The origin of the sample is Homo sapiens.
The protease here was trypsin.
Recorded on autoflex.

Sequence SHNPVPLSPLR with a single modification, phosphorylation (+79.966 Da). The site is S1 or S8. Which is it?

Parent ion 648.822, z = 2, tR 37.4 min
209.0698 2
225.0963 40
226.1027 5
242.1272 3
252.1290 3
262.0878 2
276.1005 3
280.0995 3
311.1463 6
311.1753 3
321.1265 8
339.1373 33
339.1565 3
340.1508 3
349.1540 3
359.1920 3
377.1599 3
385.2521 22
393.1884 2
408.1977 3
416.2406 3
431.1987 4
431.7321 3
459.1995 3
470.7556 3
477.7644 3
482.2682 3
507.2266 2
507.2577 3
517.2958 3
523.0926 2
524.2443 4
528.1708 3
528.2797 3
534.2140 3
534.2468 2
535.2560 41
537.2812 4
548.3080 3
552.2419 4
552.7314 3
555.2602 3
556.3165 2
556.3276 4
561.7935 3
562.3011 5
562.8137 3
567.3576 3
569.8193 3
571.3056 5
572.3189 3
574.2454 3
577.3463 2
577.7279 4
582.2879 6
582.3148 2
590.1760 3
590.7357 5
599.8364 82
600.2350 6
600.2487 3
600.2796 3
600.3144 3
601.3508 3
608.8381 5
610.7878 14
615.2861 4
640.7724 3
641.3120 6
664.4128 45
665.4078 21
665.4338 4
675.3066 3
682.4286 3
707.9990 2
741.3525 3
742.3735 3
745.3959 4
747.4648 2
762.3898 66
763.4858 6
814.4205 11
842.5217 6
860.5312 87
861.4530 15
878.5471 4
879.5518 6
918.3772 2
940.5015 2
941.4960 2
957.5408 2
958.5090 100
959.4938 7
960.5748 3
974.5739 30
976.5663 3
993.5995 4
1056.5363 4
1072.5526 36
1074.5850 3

Ion evidence (b5 at 535.2560, y6 at 762.3898 and y8 at 958.5090) fits S8, not S1. The site of modification is S8; the peptide is SHNPVPLS(ph)PLR.

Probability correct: 99%
Assigned peaks: 225.10 [b2], 311.15 [a3], 321.13 [b3-H2O], 339.14 [b3], 385.25 [y3], 470.76 [y8-H2O++], 534.25 [y4-H2O], 535.26 [b5], 552.24 [y4], 556.33 [y10-H3PO4++], 567.36 [y5-H3PO4], 599.84 [p-H3PO4++], 615.29 [b6-NH3], 664.41 [y6-H3PO4], 745.40 [b7], 762.39 [y6], 763.49 [y7-H3PO4], 814.42 [b8-H3PO4], 860.53 [y8-H3PO4], 861.45 [y7], 940.50 [y8-H2O], 941.50 [y8-NH3], 958.51 [y8], 974.57 [y9-H3PO4], 1072.55 [y9]